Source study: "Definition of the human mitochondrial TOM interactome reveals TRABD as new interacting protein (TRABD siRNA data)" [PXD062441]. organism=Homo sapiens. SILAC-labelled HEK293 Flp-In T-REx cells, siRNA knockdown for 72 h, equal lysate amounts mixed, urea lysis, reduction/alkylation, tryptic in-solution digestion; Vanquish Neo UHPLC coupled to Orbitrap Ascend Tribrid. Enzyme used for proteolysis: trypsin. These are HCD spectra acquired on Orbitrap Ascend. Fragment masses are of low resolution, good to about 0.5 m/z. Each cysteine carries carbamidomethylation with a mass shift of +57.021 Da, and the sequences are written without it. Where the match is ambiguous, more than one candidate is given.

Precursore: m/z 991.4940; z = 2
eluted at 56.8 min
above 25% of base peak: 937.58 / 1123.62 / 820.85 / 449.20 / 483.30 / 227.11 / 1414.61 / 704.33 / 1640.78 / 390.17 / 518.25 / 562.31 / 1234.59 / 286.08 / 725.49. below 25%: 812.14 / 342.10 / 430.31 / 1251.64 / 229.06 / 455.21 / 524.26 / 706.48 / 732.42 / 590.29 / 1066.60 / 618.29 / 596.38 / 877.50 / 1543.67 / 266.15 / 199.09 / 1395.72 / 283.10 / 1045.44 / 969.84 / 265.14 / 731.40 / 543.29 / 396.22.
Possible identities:
- IDLPEYQGEPDEISIQK(+8.01) | firm
Modified residues: a heavy SILAC label on K17
Error: -1.9 ppm
Protein: Inosine triphosphate pyrophosphatase (ITPA, Q9BY32)
Taxon: Homo sapiens
Precursor neutral mass: 1980.973 Da
Peaks accounted for:
283.10 → y2
396.22 → y3
483.30 → y4
596.38 → y5
725.49 → y6
937.58 → y8
1066.60 → y9
1123.62 → y10
562.31 → y10++
1251.64 → y11
1414.61 → y12
1543.67 → y13
1640.78 → y14
820.85 → y14++
877.50 → y15++
229.06 → b2
342.10 → b3
731.40 → b6
1045.44 → b9
265.14 → y2-H2O
266.15 → y2-NH3
1234.59 → y11-NH3
812.14 → y14-H2O++